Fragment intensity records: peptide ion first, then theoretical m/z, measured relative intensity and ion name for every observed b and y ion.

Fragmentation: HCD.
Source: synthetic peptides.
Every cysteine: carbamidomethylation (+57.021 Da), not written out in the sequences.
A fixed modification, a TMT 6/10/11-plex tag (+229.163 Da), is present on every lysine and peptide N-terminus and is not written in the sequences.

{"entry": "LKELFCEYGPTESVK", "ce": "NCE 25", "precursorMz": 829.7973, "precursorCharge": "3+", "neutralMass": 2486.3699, "peakList": [
  {"mz": 376.276, "intensity": 40, "annotation": "y1"},
  {"mz": 445.263, "intensity": 40, "annotation": "y6++"},
  {"mz": 473.774, "intensity": 20, "annotation": "y7++"},
  {"mz": 545.357, "intensity": 20, "annotation": "b5++"},
  {"mz": 562.376, "intensity": 40, "annotation": "y3"},
  {"mz": 625.373, "intensity": 20, "annotation": "b6++"},
  {"mz": 689.894, "intensity": 80, "annotation": "b7++"},
  {"mz": 691.419, "intensity": 20, "annotation": "y4"},
  {"mz": 771.426, "intensity": 100, "annotation": "b8++"},
  {"mz": 799.936, "intensity": 100, "annotation": "b9++"},
  {"mz": 889.519, "intensity": 60, "annotation": "y6"},
  {"mz": 946.541, "intensity": 60, "annotation": "y7"},
  {"mz": 963.508, "intensity": 20, "annotation": "b12++"},
  {"mz": 1109.604, "intensity": 20, "annotation": "y8"}
]}

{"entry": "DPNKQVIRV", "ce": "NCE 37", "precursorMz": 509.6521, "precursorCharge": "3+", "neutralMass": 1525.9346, "peakList": [
  {"mz": 118.086, "intensity": 3, "annotation": "y1"},
  {"mz": 274.187, "intensity": 3, "annotation": "y2"},
  {"mz": 345.197, "intensity": 83, "annotation": "b1"},
  {"mz": 387.271, "intensity": 4, "annotation": "y3"},
  {"mz": 442.250, "intensity": 3, "annotation": "b2"},
  {"mz": 457.279, "intensity": 20, "annotation": "b4++"},
  {"mz": 486.340, "intensity": 5, "annotation": "y4"},
  {"mz": 521.308, "intensity": 38, "annotation": "b5++"},
  {"mz": 543.353, "intensity": 9, "annotation": "y7++"},
  {"mz": 556.293, "intensity": 2, "annotation": "b3"},
  {"mz": 570.843, "intensity": 32, "annotation": "b6++"},
  {"mz": 591.880, "intensity": 100, "annotation": "y8++"},
  {"mz": 614.398, "intensity": 3, "annotation": "y5"},
  {"mz": 627.385, "intensity": 13, "annotation": "b7++"}
]}

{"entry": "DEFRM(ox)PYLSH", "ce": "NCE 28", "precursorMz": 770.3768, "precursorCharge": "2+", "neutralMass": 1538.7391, "peakList": [
  {"mz": 156.077, "intensity": 100, "annotation": "y1"},
  {"mz": 243.109, "intensity": 50, "annotation": "y2"},
  {"mz": 345.197, "intensity": 40, "annotation": "b1"},
  {"mz": 356.193, "intensity": 12, "annotation": "y3"},
  {"mz": 462.726, "intensity": 4, "annotation": "b5++"},
  {"mz": 474.240, "intensity": 33, "annotation": "b2"},
  {"mz": 592.784, "intensity": 11, "annotation": "b7++"},
  {"mz": 616.309, "intensity": 23, "annotation": "y5"},
  {"mz": 621.308, "intensity": 4, "annotation": "b3"},
  {"mz": 649.326, "intensity": 24, "annotation": "b8++"},
  {"mz": 692.842, "intensity": 47, "annotation": "b9++"},
  {"mz": 777.409, "intensity": 22, "annotation": "b4"},
  {"mz": 924.445, "intensity": 7, "annotation": "b5"},
  {"mz": 1066.514, "intensity": 14, "annotation": "y8"},
  {"mz": 1184.561, "intensity": 7, "annotation": "b7"},
  {"mz": 1195.556, "intensity": 10, "annotation": "y9"},
  {"mz": 1297.645, "intensity": 15, "annotation": "b8"},
  {"mz": 1384.677, "intensity": 24, "annotation": "b9"}
]}

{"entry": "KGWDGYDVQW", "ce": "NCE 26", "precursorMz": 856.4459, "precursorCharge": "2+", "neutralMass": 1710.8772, "peakList": [
  {"mz": 205.097, "intensity": 1, "annotation": "y1"},
  {"mz": 333.156, "intensity": 7, "annotation": "y2"},
  {"mz": 432.224, "intensity": 1, "annotation": "y3"},
  {"mz": 501.792, "intensity": 1, "annotation": "b5++"},
  {"mz": 583.324, "intensity": 4, "annotation": "b6++"},
  {"mz": 587.428, "intensity": 3, "annotation": "b1"},
  {"mz": 640.837, "intensity": 79, "annotation": "b7++"},
  {"mz": 644.450, "intensity": 1, "annotation": "b2"},
  {"mz": 690.372, "intensity": 38, "annotation": "b8++"},
  {"mz": 754.401, "intensity": 100, "annotation": "b9++"},
  {"mz": 767.336, "intensity": 2, "annotation": "y6"},
  {"mz": 830.529, "intensity": 2, "annotation": "b3"},
  {"mz": 945.556, "intensity": 12, "annotation": "b4"},
  {"mz": 1002.577, "intensity": 1, "annotation": "b5"},
  {"mz": 1165.641, "intensity": 3, "annotation": "b6"},
  {"mz": 1280.668, "intensity": 15, "annotation": "b7"},
  {"mz": 1379.736, "intensity": 15, "annotation": "b8"},
  {"mz": 1507.795, "intensity": 2, "annotation": "b9"}
]}

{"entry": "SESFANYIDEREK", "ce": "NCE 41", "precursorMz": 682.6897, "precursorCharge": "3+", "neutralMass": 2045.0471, "peakList": [
  {"mz": 317.202, "intensity": 9, "annotation": "b1"},
  {"mz": 331.213, "intensity": 23, "annotation": "y3++"},
  {"mz": 376.276, "intensity": 21, "annotation": "y1"},
  {"mz": 395.735, "intensity": 100, "annotation": "y4++"},
  {"mz": 446.245, "intensity": 18, "annotation": "b2"},
  {"mz": 453.248, "intensity": 3, "annotation": "y5++"},
  {"mz": 505.318, "intensity": 23, "annotation": "y2"},
  {"mz": 533.277, "intensity": 25, "annotation": "b3"},
  {"mz": 591.322, "intensity": 4, "annotation": "y7++"},
  {"mz": 648.343, "intensity": 1, "annotation": "y8++"},
  {"mz": 661.419, "intensity": 3, "annotation": "y3"},
  {"mz": 680.345, "intensity": 31, "annotation": "b4"},
  {"mz": 683.862, "intensity": 5, "annotation": "y9++"},
  {"mz": 751.382, "intensity": 33, "annotation": "b5"},
  {"mz": 757.396, "intensity": 6, "annotation": "y10++"},
  {"mz": 771.375, "intensity": 3, "annotation": "b11++"},
  {"mz": 790.462, "intensity": 14, "annotation": "y4"},
  {"mz": 800.912, "intensity": 8, "annotation": "y11++"},
  {"mz": 835.897, "intensity": 1, "annotation": "b12++"},
  {"mz": 865.425, "intensity": 50, "annotation": "b6"},
  {"mz": 905.489, "intensity": 5, "annotation": "y5"},
  {"mz": 1018.573, "intensity": 5, "annotation": "y6"},
  {"mz": 1028.489, "intensity": 14, "annotation": "b7"},
  {"mz": 1141.573, "intensity": 4, "annotation": "b8"},
  {"mz": 1181.636, "intensity": 4, "annotation": "y7"},
  {"mz": 1256.600, "intensity": 14, "annotation": "b9"},
  {"mz": 1295.679, "intensity": 3, "annotation": "y8"},
  {"mz": 1366.716, "intensity": 4, "annotation": "y9"}
]}

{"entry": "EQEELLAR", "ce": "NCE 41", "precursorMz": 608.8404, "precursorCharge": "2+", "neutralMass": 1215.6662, "peakList": [
  {"mz": 175.119, "intensity": 80, "annotation": "y1"},
  {"mz": 246.156, "intensity": 11, "annotation": "y2"},
  {"mz": 359.213, "intensity": 20, "annotation": "b1"},
  {"mz": 472.324, "intensity": 24, "annotation": "y4"},
  {"mz": 487.271, "intensity": 21, "annotation": "b2"},
  {"mz": 601.367, "intensity": 17, "annotation": "y5"},
  {"mz": 616.314, "intensity": 39, "annotation": "b3"},
  {"mz": 730.409, "intensity": 7, "annotation": "y6"},
  {"mz": 745.357, "intensity": 100, "annotation": "b4"},
  {"mz": 858.441, "intensity": 63, "annotation": "b5"},
  {"mz": 971.525, "intensity": 12, "annotation": "b6"}
]}